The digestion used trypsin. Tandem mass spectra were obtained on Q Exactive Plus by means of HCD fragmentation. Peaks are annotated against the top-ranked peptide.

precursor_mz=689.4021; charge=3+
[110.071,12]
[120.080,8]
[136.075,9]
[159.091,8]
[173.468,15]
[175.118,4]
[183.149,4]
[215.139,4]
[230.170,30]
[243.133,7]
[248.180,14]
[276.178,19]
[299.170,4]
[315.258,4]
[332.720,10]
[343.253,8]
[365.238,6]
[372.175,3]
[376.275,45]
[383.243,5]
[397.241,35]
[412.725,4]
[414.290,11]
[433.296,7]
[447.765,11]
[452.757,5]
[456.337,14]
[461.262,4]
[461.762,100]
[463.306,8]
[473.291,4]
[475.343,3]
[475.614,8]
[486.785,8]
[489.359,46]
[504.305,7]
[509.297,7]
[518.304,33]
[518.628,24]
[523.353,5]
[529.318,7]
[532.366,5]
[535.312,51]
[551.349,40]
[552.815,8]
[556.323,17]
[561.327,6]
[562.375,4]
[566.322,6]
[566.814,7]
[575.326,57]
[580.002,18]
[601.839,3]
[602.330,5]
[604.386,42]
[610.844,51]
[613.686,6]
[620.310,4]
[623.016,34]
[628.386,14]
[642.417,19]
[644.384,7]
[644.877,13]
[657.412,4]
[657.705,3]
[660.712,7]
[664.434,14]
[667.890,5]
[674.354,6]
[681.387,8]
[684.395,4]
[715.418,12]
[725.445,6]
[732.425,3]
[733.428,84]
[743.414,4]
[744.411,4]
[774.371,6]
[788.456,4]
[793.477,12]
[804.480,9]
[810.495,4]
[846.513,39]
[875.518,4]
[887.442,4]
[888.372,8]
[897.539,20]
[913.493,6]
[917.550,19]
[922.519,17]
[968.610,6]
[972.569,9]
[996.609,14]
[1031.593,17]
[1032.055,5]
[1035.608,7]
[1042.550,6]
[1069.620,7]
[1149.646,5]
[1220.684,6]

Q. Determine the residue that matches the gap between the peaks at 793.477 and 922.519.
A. The separation is 129.042, consistent with glutamate (E) at residue mass 129.043.

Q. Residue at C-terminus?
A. Residue: lysine (K).

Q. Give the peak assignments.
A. 110.071 = imm(H), 215.139 = int. LE-CO, 230.170 = whole tag, 243.133 = int. LE, 276.178 = b3 2+, 299.170 = int. LNA, 315.258 = a1, 332.720 = b4 2+, 343.253 = b1, 372.175 = int. LEE, 376.275 = y1, 397.241 = b5 2+, 414.290 = b2, 452.757 = b6-H2O 2+, 461.762 = b6 2+, 489.359 = y2, 509.297 = b7-H2O 2+, 518.304 = b7 2+, 523.353 = a3, 551.349 = b3, 566.322 = b8-H2O 2+, 566.814 = b8-NH3 2+, 575.326 = b8 2+, 601.839 = b9-H2O 2+, 602.330 = b9-NH3 2+, 604.386 = y3, 610.844 = b9 2+, 664.434 = b4, 715.418 = y4-H2O, 733.428 = y4, 793.477 = b5, 846.513 = y5, 917.550 = y6, 922.519 = b6, 1031.593 = y7, 1035.608 = b7, 1149.646 = b8, 1220.684 = b9

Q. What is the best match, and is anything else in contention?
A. {"[TMT6plex]-LAHLEELNAIEDLK[TMT6plex]": "firm"}

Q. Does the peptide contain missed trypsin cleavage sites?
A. None were missed.

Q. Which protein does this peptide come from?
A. Carbonic anhydrase (CTHT_0042540, G0SAJ8, Chaetomium thermophilum), residues 133 to 146.